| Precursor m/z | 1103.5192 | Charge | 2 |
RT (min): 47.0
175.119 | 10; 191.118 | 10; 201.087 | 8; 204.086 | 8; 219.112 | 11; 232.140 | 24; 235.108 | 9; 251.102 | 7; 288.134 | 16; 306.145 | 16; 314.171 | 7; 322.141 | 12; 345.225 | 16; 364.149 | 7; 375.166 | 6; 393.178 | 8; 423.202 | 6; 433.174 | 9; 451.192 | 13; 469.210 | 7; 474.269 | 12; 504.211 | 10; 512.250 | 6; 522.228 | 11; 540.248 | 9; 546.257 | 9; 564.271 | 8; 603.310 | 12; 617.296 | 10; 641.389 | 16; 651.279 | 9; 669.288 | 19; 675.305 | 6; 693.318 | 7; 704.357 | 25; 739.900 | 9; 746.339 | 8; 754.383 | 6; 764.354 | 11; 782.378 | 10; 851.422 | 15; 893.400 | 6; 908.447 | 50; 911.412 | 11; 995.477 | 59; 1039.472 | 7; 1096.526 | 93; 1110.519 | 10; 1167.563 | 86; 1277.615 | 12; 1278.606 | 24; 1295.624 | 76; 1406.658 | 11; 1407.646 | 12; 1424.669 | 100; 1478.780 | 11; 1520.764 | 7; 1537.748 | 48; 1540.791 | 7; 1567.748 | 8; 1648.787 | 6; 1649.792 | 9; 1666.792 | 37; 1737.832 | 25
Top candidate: AFSYAELEQATSGFTEELGR
Confidence: firm, 99%
Could also be: n/a
PTMs: none; Intensity explained: 87%; Backbone bonds with an ion: 18 of 19; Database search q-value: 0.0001; Neutral mass: 2205.024 Da; Residues whose order the peaks leave open: A1-F2
Ion assignments: 175.119 [y1], 191.118 [a2], 201.087 [internal AE], 219.112 [b2], 232.140 [y2], 235.108 [internal FS], 251.102 [internal SY], 288.134 [b3-H2O], 306.145 [b3], 314.171 [internal AEL], 322.141 [internal SYA], 345.225 [y3], 364.149 [internal YAE], 393.178 [internal TSGF], 451.192 [b4-H2O], 469.210 [b4], 474.269 [y4], 512.250 [a5], 522.228 [b5-H2O], 540.248 [b5], 603.310 [y5], 651.279 [b6-H2O], 669.288 [b6], 704.357 [y6], 764.354 [b7-H2O], 782.378 [b7], 851.422 [y7], 893.400 [b8-H2O], 908.447 [y8], 911.412 [b8], 995.477 [y9], 1039.472 [b9], 1096.526 [y10], 1110.519 [b10], 1167.563 [y11], 1277.615 [y12-H2O], 1278.606 [y12-NH3], 1295.624 [y12], 1406.658 [y13-H2O], 1407.646 [y13-NH3], 1424.669 [y13], 1537.748 [y14], 1648.787 [y15-H2O], 1649.792 [y15-H2O isotope], 1666.792 [y15], 1737.832 [y16]

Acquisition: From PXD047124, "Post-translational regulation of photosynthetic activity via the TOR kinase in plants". The sample derives from Nicotiana benthamiana. Sample conditions: material: leaf; treatment: biotin labelling; extract: streptavidin enrichment of biotinylated proteins. Protease used: trypsin. Mass spectrometer: Q Exactive. Fragmentation method: HCD.